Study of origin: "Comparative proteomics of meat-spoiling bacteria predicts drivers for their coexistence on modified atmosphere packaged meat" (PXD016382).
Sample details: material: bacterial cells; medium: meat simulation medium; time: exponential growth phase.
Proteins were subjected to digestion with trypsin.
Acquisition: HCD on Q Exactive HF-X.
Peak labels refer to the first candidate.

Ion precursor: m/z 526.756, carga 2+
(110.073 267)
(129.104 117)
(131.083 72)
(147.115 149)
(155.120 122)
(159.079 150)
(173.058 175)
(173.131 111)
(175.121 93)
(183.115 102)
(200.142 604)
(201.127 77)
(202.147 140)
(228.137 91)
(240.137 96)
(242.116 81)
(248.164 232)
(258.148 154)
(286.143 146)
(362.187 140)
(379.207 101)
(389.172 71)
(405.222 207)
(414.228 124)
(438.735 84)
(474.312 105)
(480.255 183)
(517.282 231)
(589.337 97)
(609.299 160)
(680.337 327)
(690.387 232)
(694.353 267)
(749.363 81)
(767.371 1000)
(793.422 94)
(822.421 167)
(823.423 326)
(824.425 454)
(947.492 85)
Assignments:
y1	147.115
y2	248.164
y3	379.207
y4	480.255
y5	609.299
y6	680.337
y7	767.371
b2	173.058
b3	286.143
y1-H2O	129.104
y7-H2O	749.363
a3	258.148
SAET internal	389.172
Best hit: DGLSAETMTK (almost certain, 99%)
Matched intensity: 39%
Residues the ladder does not order: D1-G2